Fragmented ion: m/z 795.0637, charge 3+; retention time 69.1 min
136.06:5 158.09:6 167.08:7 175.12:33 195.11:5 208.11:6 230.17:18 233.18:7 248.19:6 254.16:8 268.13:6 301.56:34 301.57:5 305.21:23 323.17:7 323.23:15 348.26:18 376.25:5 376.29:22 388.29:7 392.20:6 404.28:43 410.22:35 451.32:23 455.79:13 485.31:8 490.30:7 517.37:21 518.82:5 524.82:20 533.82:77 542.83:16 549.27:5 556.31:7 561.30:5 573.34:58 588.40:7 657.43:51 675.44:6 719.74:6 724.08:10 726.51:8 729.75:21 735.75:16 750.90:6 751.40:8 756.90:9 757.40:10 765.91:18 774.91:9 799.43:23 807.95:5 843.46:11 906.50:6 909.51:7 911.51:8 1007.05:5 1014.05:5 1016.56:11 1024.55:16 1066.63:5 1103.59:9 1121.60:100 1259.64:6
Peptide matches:
1) (tmtpro)-VLAS(ph)PRSS(ph)PPQPEPSTLR, probability 85%
2) (tmtpro)-VLAS(ph)PRS(ph)SPPQPEPSTLR, probability 10%
Mods: a TMTpro tag on the N-terminus, phosphorylation on S4 and phosphorylation on S8
Formula: C91[13C]7H166N26[15N]2O36P2
Monoisotopic mass: 2382.1670 Da
Bond coverage: 8 of 17
Protein: Zinc finger and SCAN domain containing 18 (Zscan18, E9PUD6)
Location: 7-24
Species: Mus musculus
Neutral mass: 2382.169 Da
Peak annotations, assuming the first: 175.12: y1 | 573.34: y5 | 799.43: y7 | 1024.55: y9 | 1121.60: y10 | 561.30: y10++ | 404.28: b1 | 517.37: b2 | 588.40: b3 | 158.09: y1-NH3 | 556.31: y5-NH3 | 1103.59: y10-H2O | 765.91: y14-H3PO4++ | 657.43: b4-H3PO4 | 455.79: b6-H3PO4++ | 376.29: a1 | 195.11: internal PP | 254.16: internal PR | 323.17: internal PPQ | 549.27: internal PPQPE | 305.21: cleaved tag

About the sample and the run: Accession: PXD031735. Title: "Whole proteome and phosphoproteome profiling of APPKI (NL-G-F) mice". Organism of origin: Mus musculus. The sample: material: brain. The sample was digested using trypsin. Run on Q Exactive HF, fragmented with HCD.